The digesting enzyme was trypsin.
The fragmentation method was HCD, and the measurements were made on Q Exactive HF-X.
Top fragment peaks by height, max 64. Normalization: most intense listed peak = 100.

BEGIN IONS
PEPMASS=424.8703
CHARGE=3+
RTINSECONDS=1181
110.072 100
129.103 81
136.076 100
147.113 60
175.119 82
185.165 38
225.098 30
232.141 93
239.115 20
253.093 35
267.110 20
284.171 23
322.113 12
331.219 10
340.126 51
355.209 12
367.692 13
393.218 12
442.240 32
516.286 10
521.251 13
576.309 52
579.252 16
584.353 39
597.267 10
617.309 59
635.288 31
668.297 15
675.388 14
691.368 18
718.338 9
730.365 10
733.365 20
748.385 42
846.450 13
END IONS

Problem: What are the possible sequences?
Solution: SDSHLGAYSAHK 98%

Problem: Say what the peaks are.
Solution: y1 147.113 | y2 284.171 | y3 355.209 | y4 442.240 | y7 733.365 | y8 846.450 | b6 597.267 | b7 668.297 | y1-H2O 129.103 | b6-H2O 579.252 | int. DSH-H2O 322.113 | int. DSH 340.126 | H immonium 110.072 | Y immonium 136.076

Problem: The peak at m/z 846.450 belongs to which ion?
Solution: Peak m/z 846.450 -> y8: the last 8 residues (LGAYSAHK), charge 1+.

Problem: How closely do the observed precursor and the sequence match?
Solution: The expected m/z is 424.8704, making the error -0.3 ppm.

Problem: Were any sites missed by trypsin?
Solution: No site was missed.